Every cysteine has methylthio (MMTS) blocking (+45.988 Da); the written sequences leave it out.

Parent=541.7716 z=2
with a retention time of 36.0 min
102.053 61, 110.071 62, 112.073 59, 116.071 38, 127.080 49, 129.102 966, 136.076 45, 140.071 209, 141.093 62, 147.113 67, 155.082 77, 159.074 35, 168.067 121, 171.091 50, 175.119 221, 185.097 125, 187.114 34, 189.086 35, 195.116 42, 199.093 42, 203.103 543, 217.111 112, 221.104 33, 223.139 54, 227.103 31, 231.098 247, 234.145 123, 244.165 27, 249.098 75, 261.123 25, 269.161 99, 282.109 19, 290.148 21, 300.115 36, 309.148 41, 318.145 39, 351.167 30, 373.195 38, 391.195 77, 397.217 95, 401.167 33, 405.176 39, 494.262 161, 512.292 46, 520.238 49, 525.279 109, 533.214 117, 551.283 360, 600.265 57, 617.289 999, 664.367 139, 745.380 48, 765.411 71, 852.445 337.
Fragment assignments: 147.113 y1 +K; 234.145 y2 +S; 494.262 y4 +PY; 551.283 y5 +G; 664.367 y6 +L; 765.411 y7 +T; 852.445 y8 +S; 231.098 b2 +TE; 129.102 y1-H2O; 300.115 b3-H2O; 401.167 b4-H2O; 203.103 a2; 318.145 internal-GPY; 405.176 internal-GPYS; 136.076 Y immonium
Possible peptides:
* TESTLGPYSK	0.99
PTMs: none | Calculated mass: 1081.5292 Da | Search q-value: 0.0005

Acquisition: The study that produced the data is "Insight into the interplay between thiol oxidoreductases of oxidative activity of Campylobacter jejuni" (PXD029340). Organism of origin: Campylobacter jejuni subsp. jejuni 81116. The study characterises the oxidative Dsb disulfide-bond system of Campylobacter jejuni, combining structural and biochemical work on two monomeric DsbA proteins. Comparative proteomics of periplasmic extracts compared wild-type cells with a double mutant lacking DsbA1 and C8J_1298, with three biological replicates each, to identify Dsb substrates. Periplasmic extracts (TSE osmotic shock), TCA precipitation, TCEP reduction, MMTS blocking, trypsin digestion, Oasis SPE; nanoAcquity UPLC BEH C18 (160 min ACN gradient) coupled to Q Exactive; pooled samples also measured in three m/z ranges. Recorded for this sample: strain: 81116; genome: CP000814; material: cells; extract: periplasmic proteins (osmotic shock, TCA precipitation); medium: BHI with 5% fetal bovine serum; time: 16-18 h; setting: microaerobic, 37 °C. Enzyme: trypsin. Instrument = Q Exactive.